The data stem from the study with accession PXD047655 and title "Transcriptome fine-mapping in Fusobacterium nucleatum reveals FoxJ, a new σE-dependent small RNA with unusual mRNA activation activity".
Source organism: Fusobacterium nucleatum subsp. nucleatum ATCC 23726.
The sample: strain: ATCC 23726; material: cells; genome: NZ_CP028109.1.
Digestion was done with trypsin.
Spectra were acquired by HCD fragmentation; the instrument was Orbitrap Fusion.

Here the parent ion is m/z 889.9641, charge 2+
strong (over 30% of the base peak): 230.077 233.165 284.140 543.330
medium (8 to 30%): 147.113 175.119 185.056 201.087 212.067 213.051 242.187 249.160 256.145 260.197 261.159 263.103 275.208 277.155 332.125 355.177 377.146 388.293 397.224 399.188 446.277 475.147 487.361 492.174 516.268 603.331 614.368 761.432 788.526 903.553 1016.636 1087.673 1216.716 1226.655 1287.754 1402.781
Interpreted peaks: 147.113 [y1 +K], 275.208 [y2 +K], 388.293 [y3 +I], 487.361 [y4 +V], 788.526 [y7 +TSI], 903.553 [y8 +D], 1016.636 [y9 +I], 1087.673 [y10 +A], 1216.716 [y11 +E], 1287.754 [y12 +A], 1402.781 [y13 +D], 230.077 [b2 +DN], 377.146 [b3 +F], 492.174 [b4 +D], 212.067 [b2-H2O], 213.051 [b2-NH3], 475.147 [b4-NH3]
Best candidate: DNFDAEAIDTSIVIKK
Confidence: 0.99
Competing matches: n/a
PTMs: none
Formula: C78H127N19O28
Calculated mass: 1777.9098 Da
Intensity explained: 38%
Bonds covered: 12 of 15
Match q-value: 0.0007